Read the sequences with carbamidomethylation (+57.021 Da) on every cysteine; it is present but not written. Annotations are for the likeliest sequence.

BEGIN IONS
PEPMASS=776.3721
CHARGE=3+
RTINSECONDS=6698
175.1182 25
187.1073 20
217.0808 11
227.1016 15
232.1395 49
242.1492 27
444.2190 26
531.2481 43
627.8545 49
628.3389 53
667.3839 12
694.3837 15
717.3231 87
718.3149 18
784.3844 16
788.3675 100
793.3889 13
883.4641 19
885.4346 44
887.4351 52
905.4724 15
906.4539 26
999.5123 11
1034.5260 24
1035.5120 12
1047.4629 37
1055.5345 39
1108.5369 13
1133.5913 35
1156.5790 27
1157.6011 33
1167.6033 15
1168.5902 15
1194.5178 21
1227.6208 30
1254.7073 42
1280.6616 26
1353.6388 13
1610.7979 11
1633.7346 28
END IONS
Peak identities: y1+ at 175.1182 | y2+ at 232.1395 | b2+ at 242.1492 | y4+ at 444.2190 | y5+ at 531.2481 | b6+ at 694.3837 | y6+ at 717.3231 | y7+ at 788.3675 | y8+ at 887.4351 | b8+ at 906.4539 | b9+ at 1034.5260 | y9+ at 1047.4629 | b10+ at 1133.5913 | y10+ at 1194.5178 | b11+ at 1280.6616 | b14+ at 1610.7979 | y14+ at 1633.7346
Assignment: LQLTTHPDQVFCVAWSPDGR, probability 90%
Molecular formula: C103H155N29O31S
Theoretical neutral mass: 2326.1165 Da
Mass error: -9.4 ppm
Share of listed intensity explained: 54%
Bonds covered: 13 of 19
Protein: Coronin (MEDL_4686, A0A8S3Q202)
Position in protein: 578-597
Measured neutral mass: 2326.094 Da
Residues the ladder does not order: L1-Q2, L3-H6, P7-D8, P17-D18

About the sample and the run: The origin of the sample is Mytilus edulis. Sample conditions: material: digestive gland mitochondria; extract: phosphoprotein enrichment; treatment: hypoxia-reoxygenation (10 min anoxia, 15 min reoxygenation). For digestion, trypsin was used. Spectra from Q Exactive.